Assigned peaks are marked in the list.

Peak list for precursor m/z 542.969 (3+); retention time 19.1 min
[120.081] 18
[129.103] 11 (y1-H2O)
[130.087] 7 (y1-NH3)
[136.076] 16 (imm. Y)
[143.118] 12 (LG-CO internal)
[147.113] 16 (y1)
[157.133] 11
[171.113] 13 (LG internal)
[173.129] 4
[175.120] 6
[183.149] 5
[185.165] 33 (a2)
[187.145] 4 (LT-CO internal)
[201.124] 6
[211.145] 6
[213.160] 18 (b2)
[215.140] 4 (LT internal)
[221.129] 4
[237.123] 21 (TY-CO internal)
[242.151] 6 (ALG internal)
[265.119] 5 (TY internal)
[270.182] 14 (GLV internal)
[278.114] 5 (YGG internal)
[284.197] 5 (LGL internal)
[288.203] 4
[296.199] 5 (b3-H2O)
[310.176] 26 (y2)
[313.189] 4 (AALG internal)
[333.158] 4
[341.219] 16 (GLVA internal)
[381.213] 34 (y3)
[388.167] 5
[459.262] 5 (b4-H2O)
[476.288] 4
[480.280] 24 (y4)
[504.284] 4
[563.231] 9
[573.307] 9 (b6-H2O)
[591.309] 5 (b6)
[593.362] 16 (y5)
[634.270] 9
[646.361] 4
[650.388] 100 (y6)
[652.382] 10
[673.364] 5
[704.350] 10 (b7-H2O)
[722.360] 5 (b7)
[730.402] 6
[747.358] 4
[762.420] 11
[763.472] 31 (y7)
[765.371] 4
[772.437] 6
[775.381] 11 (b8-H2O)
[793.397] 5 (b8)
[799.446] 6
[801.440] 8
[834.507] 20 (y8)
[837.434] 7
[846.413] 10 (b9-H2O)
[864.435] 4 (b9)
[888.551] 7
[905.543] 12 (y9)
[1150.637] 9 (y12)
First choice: VLTYGGMAALGLVAYK [almost certain]
Elemental formula: C76H123N17O20S
Calculated mass: 1625.8851 Da
Bond coverage: 12 of 15

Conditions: The sample: organism: unclassified Chromatiaceae bacterium; strain: isolate SS13; material: cells. The protease here was trypsin. Mass spectrometer used: Q Exactive HF.